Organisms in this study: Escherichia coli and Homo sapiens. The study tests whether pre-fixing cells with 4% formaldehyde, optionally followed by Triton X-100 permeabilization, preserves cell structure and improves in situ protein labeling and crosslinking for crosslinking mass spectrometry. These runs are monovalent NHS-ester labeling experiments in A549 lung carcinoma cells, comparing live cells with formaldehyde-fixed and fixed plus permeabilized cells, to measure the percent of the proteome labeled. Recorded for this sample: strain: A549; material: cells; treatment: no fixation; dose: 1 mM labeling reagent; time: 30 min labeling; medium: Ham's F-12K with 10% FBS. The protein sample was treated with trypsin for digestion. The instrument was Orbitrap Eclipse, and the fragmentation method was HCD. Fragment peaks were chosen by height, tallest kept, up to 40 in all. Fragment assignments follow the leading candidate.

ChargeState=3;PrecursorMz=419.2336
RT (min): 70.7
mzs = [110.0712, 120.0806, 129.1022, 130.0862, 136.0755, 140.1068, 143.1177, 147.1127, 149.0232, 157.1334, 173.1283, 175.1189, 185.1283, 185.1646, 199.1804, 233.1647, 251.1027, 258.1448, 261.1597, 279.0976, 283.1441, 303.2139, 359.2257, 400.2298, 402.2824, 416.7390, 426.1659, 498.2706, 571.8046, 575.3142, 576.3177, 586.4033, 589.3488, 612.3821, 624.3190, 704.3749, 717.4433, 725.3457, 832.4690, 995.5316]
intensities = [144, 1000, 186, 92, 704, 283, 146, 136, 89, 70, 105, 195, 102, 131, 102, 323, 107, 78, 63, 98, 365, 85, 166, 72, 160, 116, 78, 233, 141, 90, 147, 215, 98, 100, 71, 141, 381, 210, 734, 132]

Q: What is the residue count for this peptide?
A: Residue count: 9.

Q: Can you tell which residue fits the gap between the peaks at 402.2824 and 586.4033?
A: The spacing comes out at 184.1209. That corresponds to lysine (K) with propionylation, residue mass 184.1212.

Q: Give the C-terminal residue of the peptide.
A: K = lysine.

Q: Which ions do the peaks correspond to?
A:
147.1127 y1
303.2139 y2
402.2824 y3
586.4033 y4
717.4433 y5
359.2257 y5++
832.4690 y6
416.7390 y6++
995.5316 y7
498.2706 y7++
571.8046 y8++
261.1597 b2
129.1022 y1-H2O
130.0862 y1-NH3
233.1647 a2
251.1027 YD-CO internal
279.0976 YD internal
426.1659 FYD internal
120.0806 imm(F)
136.0755 imm(Y)

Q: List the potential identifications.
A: IFYDMK(+56.03)VRK - probable